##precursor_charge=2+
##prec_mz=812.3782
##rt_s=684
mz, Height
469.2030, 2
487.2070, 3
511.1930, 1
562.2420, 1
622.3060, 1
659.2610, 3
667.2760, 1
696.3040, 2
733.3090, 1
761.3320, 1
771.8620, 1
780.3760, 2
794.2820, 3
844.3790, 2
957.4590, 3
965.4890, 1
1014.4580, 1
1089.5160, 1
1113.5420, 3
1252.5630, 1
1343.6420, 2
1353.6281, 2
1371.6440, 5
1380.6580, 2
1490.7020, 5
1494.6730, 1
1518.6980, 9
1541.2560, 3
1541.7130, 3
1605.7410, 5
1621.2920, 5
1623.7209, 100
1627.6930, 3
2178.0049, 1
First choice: AGDKDGDGKIGVEEFS
Match confidence: 99%
Modified residues: none; Matched intensity: 24%; Backbone bonds with an ion: 9 of 15; From protein: Parvalbumin alpha (Pvalb, P32848); Residues: 89-104; Taxon: Mus musculus; Observed mass: 1622.742 Da; Order taken from the database: A1-D3, G6-D7, G8-K9, G11-V12
Fragment annotation: 1518.70 b15, 1490.70 a15, 1371.64 b14, 659.26 b7, 487.21 b5, 957.46 b10, 1113.54 b12, 844.38 b9, 1380.66 y13, 1353.63 b14-H2O, 1343.64 a14, 469.20 b5-H2O, 780.38 y7, 1252.56 y12, 965.49 y9

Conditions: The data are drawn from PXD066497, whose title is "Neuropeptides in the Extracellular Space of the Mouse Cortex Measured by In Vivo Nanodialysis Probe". Sample origin: Mus musculus. Sample preparation did not include digestion with a protease. Mass spectrometer: timsTOF Pro.